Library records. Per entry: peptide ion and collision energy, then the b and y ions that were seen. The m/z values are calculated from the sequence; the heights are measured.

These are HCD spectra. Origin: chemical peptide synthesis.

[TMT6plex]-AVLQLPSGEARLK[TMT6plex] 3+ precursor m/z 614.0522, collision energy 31
301.207=63 <b1+>
323.234=4 <y3++>
358.753=100 <y4++>
376.276=33 <y1+>
400.276=62 <b2+>
423.274=1 <y5++>
451.785=4 <y6++>
489.360=27 <y2+>
495.301=2 <y7++>
513.360=56 <b3+>
543.827=51 <y8++>
600.369=22 <y9++>

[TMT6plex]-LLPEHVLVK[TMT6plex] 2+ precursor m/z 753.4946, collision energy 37
343.254=100 <b1+>
344.252=9 <y4++>
376.276=43 <y1+>
410.250=11 <b5++>
412.781=6 <y5++>
456.338=78 <b2+>
459.784=5 <b6++>
475.344=27 <y2+>
516.326=1 <b7++>
525.829=6 <y7++>
553.391=1 <b3+>
582.371=5 <y8++>
588.428=43 <y3+>
682.434=13 <b4+>
687.497=18 <y4+>
819.493=15 <b5+>
824.556=11 <y5+>
918.561=9 <b6+>
953.598=3 <y6+>
1031.645=6 <b7+>
1050.651=30 <y7+>
1130.714=5 <b8+>
1163.735=5 <y8+>

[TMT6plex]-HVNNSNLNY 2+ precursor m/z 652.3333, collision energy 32
182.081=14 <y1+>
296.124=26 <y2+>
347.695=48 <b4++>
367.229=39 <b1+>
391.211=49 <b5++>
409.208=2 <y3+>
448.233=82 <b6++>
466.298=42 <b2+>
504.775=53 <b7++>
561.796=7 <b8++>
580.340=40 <b3+>
694.383=37 <b4+>
781.415=31 <b5+>
895.458=100 <b6+>
1008.542=36 <b7+>
1122.585=7 <b8+>

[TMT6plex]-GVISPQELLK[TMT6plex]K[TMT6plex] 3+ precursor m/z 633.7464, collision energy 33
287.192=25 <b1+>
367.270=14 <y2++>
376.276=87 <y1+>
386.260=56 <b2+>
423.812=29 <y3++>
480.355=93 <y4++>
499.344=48 <b3+>
544.876=22 <y5++>
586.376=95 <b4+>
657.431=88 <y7++>
700.948=100 <y8++>
733.534=43 <y2+>
757.490=91 <y9++>
762.482=58 <b10++>
807.024=15 <y10++>
846.618=29 <y3+>
940.530=56 <b7+>

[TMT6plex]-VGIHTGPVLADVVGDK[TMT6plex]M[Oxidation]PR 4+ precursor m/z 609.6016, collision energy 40
175.119=6 <y1+>
272.172=7 <y2+>
318.705=24 <b4++>
329.239=7 <b1+>
369.229=14 <b5++>
386.260=42 <b2+>
388.736=39 <y4++>
397.740=15 <b6++>
446.266=16 <b7++>
474.760=1 <y6++>
495.800=12 <b8++>
499.344=100 <b3+>
524.295=3 <y7++>
552.342=2 <b9++>
573.829=9 <y8++>
631.342=4 <y9++>
636.403=21 <b4+>
645.374=9 <b11++>
666.861=11 <y10++>
694.909=1 <b12++>
723.403=11 <y11++>
737.451=5 <b5+>
772.937=2 <y12++>
776.465=5 <y4+>
794.472=7 <b6+>
821.463=4 <y13++>
849.974=2 <y14++>
948.513=2 <y6+>
1047.582=2 <y7+>
1261.677=1 <y9+>
1332.714=1 <y10+>

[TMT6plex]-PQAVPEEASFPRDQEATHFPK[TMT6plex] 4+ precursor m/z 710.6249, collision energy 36
237.168=5 <y2++>
376.276=26 <y1+>
379.232=2 <y4++>
455.282=5 <b2+>
473.328=100 <y2+>
526.319=14 <b3+>
620.397=18 <y3+>
625.387=26 <b4+>
740.701=4 <b18+++>
777.915=2 <y11++>
789.724=2 <b19+++>
827.425=7 <b13++>
851.482=5 <b6+>
955.976=11 <b15++>
980.525=4 <b7+>
991.495=19 <b16++>
1042.018=42 <b17++>
1051.562=4 <b8+>
1108.053=7 <y17++>
1110.548=7 <b18++>

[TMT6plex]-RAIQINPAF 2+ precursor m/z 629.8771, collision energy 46
166.086=15 <y1+>
237.123=13 <y2+>
334.176=12 <y3+>
349.729=100 <b4++>
386.271=26 <b1+>
406.271=21 <b5++>
457.308=17 <b2+>
463.293=62 <b6++>
511.819=5 <b7++>
570.393=41 <b3+>
698.451=87 <b4+>
811.535=16 <b5+>
925.578=50 <b6+>

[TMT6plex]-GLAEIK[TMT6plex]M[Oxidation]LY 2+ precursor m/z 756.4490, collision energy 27
182.081=2 <y1+>
287.192=8 <b1+>
400.276=21 <b2+>
471.313=13 <b3+>
535.852=26 <b6++>
600.355=25 <b4+>
609.370=46 <b7++>
665.912=100 <b8++>
713.440=20 <b5+>
799.459=14 <y4+>
912.543=13 <y5+>
1041.585=7 <y6+>
1070.697=6 <b6+>
1112.622=13 <y7+>
1225.706=3 <y8+>